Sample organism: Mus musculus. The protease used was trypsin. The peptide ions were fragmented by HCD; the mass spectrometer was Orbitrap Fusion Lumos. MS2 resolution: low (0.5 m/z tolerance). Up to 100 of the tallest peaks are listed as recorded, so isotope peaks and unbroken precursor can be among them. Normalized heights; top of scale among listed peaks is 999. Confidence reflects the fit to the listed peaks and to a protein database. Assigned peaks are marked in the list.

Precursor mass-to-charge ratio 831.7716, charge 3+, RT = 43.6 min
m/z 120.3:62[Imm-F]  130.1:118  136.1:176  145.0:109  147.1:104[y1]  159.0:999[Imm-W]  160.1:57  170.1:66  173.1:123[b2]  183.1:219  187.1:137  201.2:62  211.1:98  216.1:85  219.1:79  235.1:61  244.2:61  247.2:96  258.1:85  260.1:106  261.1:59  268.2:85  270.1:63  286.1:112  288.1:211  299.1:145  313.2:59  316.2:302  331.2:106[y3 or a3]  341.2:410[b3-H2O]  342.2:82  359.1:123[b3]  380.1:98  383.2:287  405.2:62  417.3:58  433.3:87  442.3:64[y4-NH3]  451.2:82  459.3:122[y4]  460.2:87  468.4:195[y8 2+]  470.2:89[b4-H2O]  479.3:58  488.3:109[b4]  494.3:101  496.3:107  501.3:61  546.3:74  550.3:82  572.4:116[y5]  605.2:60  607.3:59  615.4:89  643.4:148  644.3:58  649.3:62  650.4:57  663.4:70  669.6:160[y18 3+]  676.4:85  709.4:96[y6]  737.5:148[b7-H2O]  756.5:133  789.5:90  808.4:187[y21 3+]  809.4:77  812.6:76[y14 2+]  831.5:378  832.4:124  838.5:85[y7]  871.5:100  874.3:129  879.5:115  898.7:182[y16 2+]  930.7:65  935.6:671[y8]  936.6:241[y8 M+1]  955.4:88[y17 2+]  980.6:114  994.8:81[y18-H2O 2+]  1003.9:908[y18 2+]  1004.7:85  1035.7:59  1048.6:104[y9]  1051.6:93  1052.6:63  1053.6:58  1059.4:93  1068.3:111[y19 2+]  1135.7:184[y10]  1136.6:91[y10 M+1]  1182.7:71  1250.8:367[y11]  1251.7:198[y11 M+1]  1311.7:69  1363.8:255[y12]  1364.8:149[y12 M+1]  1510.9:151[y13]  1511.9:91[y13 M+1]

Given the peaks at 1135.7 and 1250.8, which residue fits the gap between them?
The observed gap, 115.1, agrees with the residue mass of aspartate (D), 115.0.

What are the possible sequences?
ATWEPIGDLFIDSLPEHIQAIK
Confidence: 99%
Alternative assignments: none close

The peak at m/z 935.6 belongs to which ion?
At m/z 935.6 the ion is y8, which denotes the last 8 residues (PEHIQAIK), charge 1+.

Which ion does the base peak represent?
It is Imm-W at m/z 159.0: the immonium ion of tryptophan.

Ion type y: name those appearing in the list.
y1, y4, y5, y6, y7, y8, y9, y10, y11, y12, y13, y14, y16, y17, y18, y19 and y21.

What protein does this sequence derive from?
Dystrophin-related protein 2 (Drp2, Q05AA6), residues 255 to 276; it is shared, with other genes numbering 1.